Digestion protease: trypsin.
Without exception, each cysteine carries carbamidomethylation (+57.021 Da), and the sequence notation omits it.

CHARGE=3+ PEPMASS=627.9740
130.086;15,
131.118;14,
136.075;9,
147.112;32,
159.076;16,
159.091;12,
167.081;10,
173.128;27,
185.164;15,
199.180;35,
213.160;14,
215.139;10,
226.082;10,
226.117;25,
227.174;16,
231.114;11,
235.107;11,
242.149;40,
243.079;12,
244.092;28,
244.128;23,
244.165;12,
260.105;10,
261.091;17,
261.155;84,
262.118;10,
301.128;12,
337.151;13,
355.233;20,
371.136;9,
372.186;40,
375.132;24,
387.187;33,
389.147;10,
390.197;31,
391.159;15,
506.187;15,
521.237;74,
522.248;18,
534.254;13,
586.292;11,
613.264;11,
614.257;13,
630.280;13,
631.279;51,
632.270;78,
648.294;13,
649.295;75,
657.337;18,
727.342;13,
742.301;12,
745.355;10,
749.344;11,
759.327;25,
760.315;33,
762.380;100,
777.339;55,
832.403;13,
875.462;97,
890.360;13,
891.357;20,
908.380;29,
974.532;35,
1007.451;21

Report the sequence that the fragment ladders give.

The precursor, m/z 627.9740 with charge state 3+, has neutral mass 1880.900 Da.

y series, reading in from the C-terminus, initial value water plus a proton (19.018):
y1 147.112: +128.094 = K
y2 261.155: +114.043 = N
y3 390.197: +129.042 = E
y4 521.237: +131.040 = M
y5 649.295: +128.058 = Q
y6 762.380: +113.085 = L/I
y7 875.462: +113.082 = L/I
y8 974.532: +99.070 = V
Remaining mass between the last y ion and MH+: 907.38 = an open gap

From the N-terminus, the b series, with one proton (1.007) as its origin:
b2 159.076: +158.069 = possibly A + S, or G + T
b4 387.187: +228.111 = possibly D + L/I, or E + V, or M + P
b5 534.254: +147.067 = F
b6 648.294: +114.040 = N
b7 777.339: +129.045 = E
b8 908.380: +131.041 = M
b9 1007.451: +99.071 = V

That gives {158.069}{228.111}FNEMVLLQMENK; these steps do not settle the rest. L stands for leucine or isoleucine, which have the same mass.

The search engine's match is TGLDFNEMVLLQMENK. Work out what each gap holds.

The gap of 158.069 is TG, calculated 158.069.
The gap of 228.111 is LD, calculated 228.111.
The whole peptide comes to 1880.901 Da, against 1880.900 measured.

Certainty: 99%
Peak annotations: y(1) +K 147.112, y(2) +N 261.155, y(3) +E 390.197, y(4) +M 521.237, y(5) +Q 649.295, y(6) +L 762.380, y(7) +L 875.462, y(8) +V 974.532, b(2) +TG 159.076, b(4) +LD 387.187, b(5) +F 534.254, b(6) +N 648.294, b(7) +E 777.339, b(8) +M 908.380, b(9) +V 1007.451, y(1)-17 130.086, y(2)-17 244.128, y(3)-18 372.186, y(5)-17 632.270, y(6)-17 745.355, b(6)-18 630.280, b(7)-18 759.327, b(7)-17 760.315, b(8)-18 890.360, b(8)-17 891.357, a(3) 244.165, a(7) 749.344, internal-VL-28 185.164, internal-LL-28 199.180, internal-VL 213.160, internal-NE-18 226.082, internal-LL 227.174, internal-MV 231.114, internal-LQ 242.149, internal-EM-18 243.079, internal-NE 244.092, internal-QM 260.105, internal-EM 261.091, internal-FN 262.118, internal-LLQ 355.233, internal-QME-18 371.136, internal-NEM 375.132, internal-QME 389.147, internal-FNE 391.159, internal-DFNE 506.187